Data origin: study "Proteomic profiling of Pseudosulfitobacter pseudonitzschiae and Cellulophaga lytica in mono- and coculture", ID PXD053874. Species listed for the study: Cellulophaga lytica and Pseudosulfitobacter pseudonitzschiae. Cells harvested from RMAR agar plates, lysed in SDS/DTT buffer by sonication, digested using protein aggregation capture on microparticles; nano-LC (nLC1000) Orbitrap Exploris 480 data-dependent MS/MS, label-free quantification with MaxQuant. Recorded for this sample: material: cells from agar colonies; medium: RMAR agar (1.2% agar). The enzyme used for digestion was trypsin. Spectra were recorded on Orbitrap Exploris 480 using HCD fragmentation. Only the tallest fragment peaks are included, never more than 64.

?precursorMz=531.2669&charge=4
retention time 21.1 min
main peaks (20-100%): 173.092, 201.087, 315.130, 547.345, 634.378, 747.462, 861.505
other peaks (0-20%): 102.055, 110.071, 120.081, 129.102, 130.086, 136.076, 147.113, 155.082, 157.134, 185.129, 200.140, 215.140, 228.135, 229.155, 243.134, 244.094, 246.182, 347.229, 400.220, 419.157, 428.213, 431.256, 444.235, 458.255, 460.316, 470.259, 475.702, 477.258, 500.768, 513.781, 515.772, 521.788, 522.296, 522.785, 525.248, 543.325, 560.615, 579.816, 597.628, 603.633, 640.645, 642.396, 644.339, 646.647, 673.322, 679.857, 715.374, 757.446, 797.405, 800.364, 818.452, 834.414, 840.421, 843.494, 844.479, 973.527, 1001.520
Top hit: ALEESYAAEKDAELARAER
How sure: 90%
Calculated monoisotopic mass: 2121.0338 Da
Mass error: +2.2 ppm
Share of listed intensity explained: 16%
Backbone bonds with an ion: 10 of 18
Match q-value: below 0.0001
Protein match: Band 7 protein (Celly_1033, F0REQ7)
Location: 283-301
Species: Cellulophaga lytica
Residues the ladder does not order: A1-L2, S5-Y6, E13-R19
Ion assignments: y12^2 (679.86); y13^2 (715.37); a2 (157.13); imm. E (102.06); y7 (844.48); y15^2 (840.42); y15^3 (560.62); y11^2 (644.34); y17^3 (646.65); b2 (185.13); imm. Y (136.08); y16^3 (603.63); y8^2 (458.26); y10^2 (579.82); y9^2 (515.77); y13^3 (477.26)
Likely interfering peptide: AENLSSITVK (2+, m/z 531.30): y1 (147.11); b2 (201.09); y2 (246.18); b3 (315.13); y3 (347.23); b4 (428.21); y4 (460.32); y5 (547.35); y6 (634.38); y7 (747.46); y8 (861.51)